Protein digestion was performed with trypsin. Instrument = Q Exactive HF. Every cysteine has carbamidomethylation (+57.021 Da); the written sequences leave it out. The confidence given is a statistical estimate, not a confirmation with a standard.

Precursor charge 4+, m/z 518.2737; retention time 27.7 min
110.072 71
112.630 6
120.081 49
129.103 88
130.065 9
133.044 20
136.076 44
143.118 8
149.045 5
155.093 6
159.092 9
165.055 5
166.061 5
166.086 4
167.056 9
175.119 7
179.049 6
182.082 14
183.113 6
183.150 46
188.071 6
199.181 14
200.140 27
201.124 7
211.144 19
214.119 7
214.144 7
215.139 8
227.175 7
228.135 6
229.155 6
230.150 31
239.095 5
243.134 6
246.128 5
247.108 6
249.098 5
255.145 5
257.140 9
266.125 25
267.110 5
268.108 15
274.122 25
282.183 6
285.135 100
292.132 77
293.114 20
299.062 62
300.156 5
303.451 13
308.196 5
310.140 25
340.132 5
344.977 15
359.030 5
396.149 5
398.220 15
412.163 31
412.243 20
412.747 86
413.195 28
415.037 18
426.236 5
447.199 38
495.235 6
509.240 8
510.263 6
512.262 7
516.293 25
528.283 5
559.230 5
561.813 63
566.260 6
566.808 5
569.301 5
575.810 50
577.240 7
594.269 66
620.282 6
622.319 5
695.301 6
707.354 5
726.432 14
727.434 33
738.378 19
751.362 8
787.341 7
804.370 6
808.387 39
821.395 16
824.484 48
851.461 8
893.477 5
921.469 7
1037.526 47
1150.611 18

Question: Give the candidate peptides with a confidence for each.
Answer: TKLEEHLEGIVNIFHQY
Est. probability: 99%

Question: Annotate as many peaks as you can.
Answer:
110.072	immonium H
120.081	immonium F
136.076	immonium Y
182.082	y1
230.150	b2
292.132	y2-H2O
293.114	y2-NH3
300.156	int LEG
310.140	y2
396.149	int EEH
398.220	int IFH
413.195	int FHQ
426.236	b7²⁺
447.199	y3
509.240	int LEEH
510.263	b9-H2O²⁺
512.262	int NIFH
566.808	b10-H2O²⁺
575.810	b10²⁺
577.240	y4-NH3
594.269	y4
707.354	y5
738.378	b6
804.370	y6-NH3
821.395	y6
851.461	b7
1037.526	b9
1150.611	b10

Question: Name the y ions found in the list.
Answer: y1, y2, y3, y4, y5 and y6.